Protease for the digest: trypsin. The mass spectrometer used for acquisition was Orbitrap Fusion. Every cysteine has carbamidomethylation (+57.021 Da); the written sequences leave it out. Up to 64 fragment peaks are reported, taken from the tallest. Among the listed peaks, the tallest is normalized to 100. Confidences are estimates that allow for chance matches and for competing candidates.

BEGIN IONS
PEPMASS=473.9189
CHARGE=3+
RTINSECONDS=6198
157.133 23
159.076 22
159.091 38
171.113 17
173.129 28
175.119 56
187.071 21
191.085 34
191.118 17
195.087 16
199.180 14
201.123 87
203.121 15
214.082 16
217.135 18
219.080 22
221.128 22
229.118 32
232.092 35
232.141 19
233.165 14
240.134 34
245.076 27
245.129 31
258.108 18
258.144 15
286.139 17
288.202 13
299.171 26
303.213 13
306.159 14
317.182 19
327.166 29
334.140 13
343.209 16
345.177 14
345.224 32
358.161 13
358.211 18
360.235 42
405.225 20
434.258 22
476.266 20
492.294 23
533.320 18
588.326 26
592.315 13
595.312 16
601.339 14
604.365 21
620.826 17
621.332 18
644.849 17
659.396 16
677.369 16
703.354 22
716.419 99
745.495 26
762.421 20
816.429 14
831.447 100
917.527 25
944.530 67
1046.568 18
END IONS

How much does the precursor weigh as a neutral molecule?
First m/z − 1.00728, then × 3: 1418.735 Da.

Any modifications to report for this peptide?
No, none to report.

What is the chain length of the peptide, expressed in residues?
It contains 13 residues.

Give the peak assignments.
303.213 y2 +RK, 360.235 y3 +G, 659.396 y5 +WL, 716.419 y6 +G, 831.447 y7 +D, 944.530 y8 +L, 601.339 y11^2 +GSI, 644.849 y12^2 +S, 219.080 b2 +MS, 343.209 y3-NH3, 191.085 a2, 214.082 int SGS-H2O, 232.092 int SGS, 240.134 int GSI-H2O, 258.144 int GSI, 286.139 int LDG, 345.177 int SGSI, 159.091 immonium W

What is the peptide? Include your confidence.
MSGSILDGWLGRK
Assignment confidence: high
Competing matches: -
Probably co-isolated: AADLGLLGHEAELAVMRK (4+), giving 258.108 b3, 533.320 y4, 917.527 y8, 1046.568 y9